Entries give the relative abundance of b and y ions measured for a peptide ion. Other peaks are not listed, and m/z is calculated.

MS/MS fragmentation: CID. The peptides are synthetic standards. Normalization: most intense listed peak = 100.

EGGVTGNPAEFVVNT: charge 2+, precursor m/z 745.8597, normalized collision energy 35
mz[234.11]=13(y2) mz[244.09]=1(b3) mz[333.18]=22(y3) mz[343.16]=10(b4) mz[432.25]=10(y4) mz[444.21]=9(b5)
mz[501.23]=5(b6) mz[579.31]=65(y5) mz[615.27]=34(b7) mz[708.36]=14(y6) mz[712.33]=3(b8) mz[779.39]=2(y7)
mz[783.36]=13(b9) mz[876.45]=60(y8) mz[912.41]=57(b10) mz[990.49]=4(y9) mz[1047.51]=9(y10) mz[1059.47]=42(b11)
mz[1148.56]=15(y11) mz[1158.54]=89(b12) mz[1247.63]=3(y12) mz[1257.61]=100(b13) mz[1304.65]=1(y13) mz[1371.65]=2(b14)

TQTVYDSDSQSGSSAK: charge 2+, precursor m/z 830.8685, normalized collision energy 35
mz[305.18]=4(y3) mz[331.16]=5(b3) mz[376.18]=1(y8^2) mz[392.21]=4(y4) mz[430.23]=11(b4) mz[449.24]=7(y5)
mz[477.21]=1(y10^2) mz[536.27]=18(y6) mz[593.29]=5(b5) mz[616.26]=3(y12^2) mz[664.33]=6(y7) mz[708.32]=11(b6)
mz[716.32]=7(y14^2) mz[751.36]=16(y8) mz[780.34]=2(y15^2) mz[795.35]=4(b7) mz[866.39]=12(y9) mz[910.38]=7(b8)
mz[953.42]=31(y10) mz[997.41]=2(b9) mz[1068.44]=50(y11) mz[1125.47]=5(b10) mz[1212.50]=5(b11) mz[1231.51]=100(y12)
mz[1269.52]=3(b12) mz[1330.58]=21(y13) mz[1356.56]=4(b13) mz[1431.62]=37(y14) mz[1443.59]=1(b14) mz[1514.62]=2(b15)

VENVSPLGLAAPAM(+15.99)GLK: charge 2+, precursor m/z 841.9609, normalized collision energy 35
mz[260.20]=1(y2) mz[317.22]=2(y3) mz[343.16]=7(b3) mz[442.23]=9(b4) mz[444.25]=1(y9^2) mz[464.25]=2(y4)
mz[529.26]=17(b5) mz[529.31]=17(y11^2) mz[535.29]=1(y5) mz[577.83]=7(y12^2) mz[621.35]=9(y13^2) mz[626.31]=2(b6)
mz[632.34]=72(y6) mz[670.88]=2(y14^2) mz[703.38]=47(y7) mz[727.91]=7(y15^2) mz[739.40]=10(b7) mz[774.42]=44(y8)
mz[792.43]=2(y16^2) mz[796.42]=7(b8) mz[887.50]=12(y9) mz[909.50]=17(b9) mz[944.52]=25(y10) mz[980.54]=25(b10)
mz[1051.58]=43(b11) mz[1057.61]=3(y11) mz[1148.63]=1(b12) mz[1154.66]=100(y12) mz[1219.67]=2(b13) mz[1241.69]=47(y13)
mz[1340.76]=4(y14) mz[1366.70]=2(b14) mz[1423.72]=1(b15) mz[1454.80]=1(y15) mz[1536.81]=4(b16)

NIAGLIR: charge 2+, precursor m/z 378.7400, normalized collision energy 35
mz[175.12]=1(y1) mz[228.13]=37(b2) mz[265.18]=1(y5^2) mz[288.20]=2(y2) mz[299.17]=9(b3) mz[321.72]=1(y6^2)
mz[356.19]=1(b4) mz[401.29]=1(y3) mz[458.31]=17(y4) mz[469.28]=1(b5) mz[529.35]=100(y5) mz[582.36]=1(b6)
mz[642.43]=1(y6)

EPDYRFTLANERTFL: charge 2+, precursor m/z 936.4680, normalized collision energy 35
mz[279.17]=1(y2) mz[342.13]=1(b3) mz[380.22]=1(y3) mz[455.21]=1(b7^2) mz[482.27]=1(y8^2) mz[505.19]=1(b4)
mz[536.32]=4(y4) mz[547.27]=1(b9^2) mz[604.29]=1(b10^2) mz[661.29]=1(b5) mz[665.36]=1(y5) mz[668.81]=1(b11^2)
mz[684.38]=1(y11^2) mz[746.86]=1(b12^2) mz[765.91]=100(y12^2) mz[779.40]=2(y6) mz[797.39]=1(b13^2) mz[808.36]=1(b6)
mz[823.42]=23(y13^2) mz[850.44]=3(y7) mz[870.92]=7(b14^2) mz[871.95]=74(y14^2) mz[909.41]=1(b7) mz[963.53]=2(y8)
mz[1022.49]=1(b8) mz[1064.57]=2(y9) mz[1093.53]=1(b9) mz[1207.57]=1(b10) mz[1211.64]=4(y10) mz[1336.62]=2(b11)
mz[1367.74]=1(y11) mz[1530.81]=1(y12) mz[1645.83]=1(y13)

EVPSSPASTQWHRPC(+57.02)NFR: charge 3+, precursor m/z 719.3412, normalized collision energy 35
mz[229.12]=2(b2) mz[322.19]=1(y2) mz[326.17]=1(b3) mz[347.16]=1(y5^2) mz[413.20]=1(b4) mz[425.21]=2(y6^2)
mz[436.23]=1(y3) mz[493.74]=2(y7^2) mz[500.24]=1(b5) mz[586.78]=1(y8^2) mz[596.26]=1(y4) mz[597.29]=1(b6)
mz[650.81]=2(y9^2) mz[654.30]=1(b12^2) mz[668.33]=1(b7) mz[693.31]=3(y5) mz[701.33]=21(y10^2) mz[744.85]=5(y11^2)
mz[755.36]=1(b8) mz[780.37]=2(y12^2) mz[780.88]=2(b14^2) mz[828.89]=60(y13^2) mz[849.41]=1(y6) mz[856.40]=1(b9)
mz[872.41]=11(y14^2) mz[915.93]=9(y15^2) mz[964.45]=100(y16^2) mz[984.46]=1(b10) mz[986.47]=1(y7) mz[1013.99]=1(y17^2)
mz[1170.54]=1(b11) mz[1172.55]=1(y8) mz[1300.61]=1(y9) mz[1307.60]=1(b12) mz[1463.70]=1(b13)

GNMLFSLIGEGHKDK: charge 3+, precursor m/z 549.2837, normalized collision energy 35
mz[172.07]=4(b2) mz[262.14]=1(y2) mz[264.15]=1(y4^2) mz[292.66]=1(y5^2) mz[303.11]=6(b3) mz[357.18]=1(y6^2)
mz[385.69]=1(y7^2) mz[390.23]=1(y3) mz[416.20]=4(b4) mz[442.24]=1(y8^2) mz[498.78]=2(y9^2) mz[527.29]=1(y4)
mz[542.29]=14(y10^2) mz[563.26]=1(b5) mz[584.32]=1(y5) mz[615.83]=100(y11^2) mz[628.81]=1(b12^2) mz[650.30]=1(b6)
mz[672.37]=59(y12^2) mz[692.86]=1(b13^2) mz[713.36]=1(y6) mz[737.89]=58(y13^2) mz[750.37]=1(b14^2) mz[763.38]=1(b7)
mz[770.38]=1(y7) mz[794.91]=1(y14^2) mz[876.46]=1(b8) mz[883.46]=1(y8) mz[933.49]=1(b9) mz[996.55]=1(y9)

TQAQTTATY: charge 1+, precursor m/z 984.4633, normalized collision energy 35
mz[283.13]=2(y2) mz[301.15]=3(b3) mz[354.17]=1(y3) mz[429.21]=12(b4) mz[455.21]=8(y4) mz[530.26]=16(b5)
mz[556.26]=20(y5) mz[631.30]=24(b6) mz[684.32]=100(y6) mz[702.34]=52(b7) mz[755.36]=18(y7) mz[803.39]=69(b8)
mz[883.42]=1(y8)

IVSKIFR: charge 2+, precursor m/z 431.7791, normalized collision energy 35
mz[175.12]=4(y1) mz[213.16]=18(b2) mz[282.19]=1(y4^2) mz[300.19]=2(b3) mz[322.19]=8(y2) mz[325.70]=40(y5^2)
mz[344.72]=1(b6^2) mz[375.24]=23(y6^2) mz[428.29]=1(b4) mz[435.27]=4(y3) mz[541.37]=3(b5) mz[563.37]=8(y4)
mz[650.40]=100(y5) mz[688.44]=2(b6) mz[749.47]=5(y6)

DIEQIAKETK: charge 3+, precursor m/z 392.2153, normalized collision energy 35
mz[124.58]=1(y2^2) mz[147.11]=1(y1) mz[189.11]=1(y3^2) mz[229.12]=9(b2) mz[248.16]=2(y2) mz[253.15]=1(y4^2)
mz[288.67]=1(y5^2) mz[345.21]=1(y6^2) mz[358.16]=1(b3) mz[377.20]=2(y3) mz[409.24]=5(y7^2) mz[473.76]=100(y8^2)
mz[486.22]=1(b4) mz[505.30]=1(y4) mz[514.77]=1(b9^2) mz[530.31]=2(y9^2) mz[576.34]=1(y5) mz[599.30]=1(b5)
mz[670.34]=1(b6) mz[689.42]=1(y6) mz[798.44]=1(b7) mz[817.48]=1(y7) mz[927.48]=1(b8)

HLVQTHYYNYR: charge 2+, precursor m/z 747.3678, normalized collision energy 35
mz[251.15]=39(b2) mz[290.17]=1(b5^2) mz[338.18]=4(y2) mz[350.22]=12(b3) mz[440.23]=1(b7^2) mz[452.23]=7(y3)
mz[458.21]=2(y6^2) mz[478.28]=11(b4) mz[508.73]=2(y7^2) mz[521.76]=1(b8^2) mz[572.76]=1(y8^2) mz[578.78]=1(b9^2)
mz[579.32]=12(b5) mz[615.29]=21(y4) mz[622.30]=43(y9^2) mz[660.31]=5(b10^2) mz[678.84]=53(y10^2) mz[716.38]=21(b6)
mz[778.35]=28(y5) mz[879.45]=13(b7) mz[915.41]=41(y6) mz[1016.46]=42(y7) mz[1042.51]=6(b8) mz[1144.52]=67(y8)
mz[1156.55]=5(b9) mz[1243.59]=100(y9) mz[1319.62]=3(b10) mz[1356.67]=5(y10)

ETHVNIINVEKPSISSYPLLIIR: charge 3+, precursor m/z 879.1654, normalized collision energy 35
mz[288.20]=4(y2) mz[314.23]=1(y5^2) mz[362.76]=2(y6^2) mz[368.16]=12(b3) mz[401.29]=6(y3) mz[404.22]=1(b7^2)
mz[444.29]=4(y7^2) mz[461.24]=2(b8^2) mz[467.22]=13(b4) mz[514.37]=5(y4) mz[531.32]=5(y9^2) mz[581.27]=13(b5)
mz[627.46]=9(y5) mz[631.38]=8(y11^2) mz[639.35]=9(b11^2) mz[679.91]=79(y12^2) mz[687.87]=7(b12^2) mz[694.35]=20(b6)
mz[724.51]=79(y6) mz[731.39]=15(b13^2) mz[743.95]=61(y13^2) mz[787.93]=19(b14^2) mz[807.44]=27(b7) mz[808.47]=62(y14^2)
mz[831.45]=12(b15^2) mz[887.57]=27(y7) mz[915.03]=29(y16^2) mz[921.48]=10(b8) mz[956.49]=26(b17^2) mz[971.57]=86(y17^2)
mz[974.60]=32(y8) mz[1020.55]=21(b9) mz[1028.11]=13(y18^2) mz[1061.56]=58(b19^2) mz[1061.64]=58(y9) mz[1085.14]=100(y19^2)
mz[1118.10]=17(b20^2) mz[1134.67]=41(y20^2) mz[1149.59]=49(b10) mz[1174.65]=13(b21^2) mz[1174.72]=13(y10) mz[1203.20]=3(y21^2)
mz[1253.72]=4(y22^2) mz[1261.75]=14(y11) mz[1277.68]=15(b11) mz[1358.80]=76(y12) mz[1374.74]=1(b12) mz[1486.90]=2(y13)
mz[1615.94]=2(y14) mz[1661.89]=1(b15)

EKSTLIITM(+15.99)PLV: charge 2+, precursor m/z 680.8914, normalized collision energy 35
mz[231.17]=3(y2) mz[258.14]=3(b2) mz[328.22]=87(y3) mz[345.18]=3(b3) mz[393.24]=1(b7^2) mz[446.22]=2(b4)
mz[475.26]=36(y4) mz[517.28]=2(b9^2) mz[559.31]=20(b5) mz[565.81]=34(b10^2) mz[576.31]=72(y5) mz[616.37]=6(y11^2)
mz[622.35]=48(b11^2) mz[672.39]=100(b6) mz[689.39]=56(y6) mz[785.48]=73(b7) mz[802.47]=38(y7) mz[886.52]=19(b8)
mz[915.56]=6(y8) mz[1016.61]=14(y9) mz[1033.56]=59(b9) mz[1103.64]=9(y10) mz[1130.61]=9(b10) mz[1231.73]=1(y11)
mz[1243.70]=1(b11)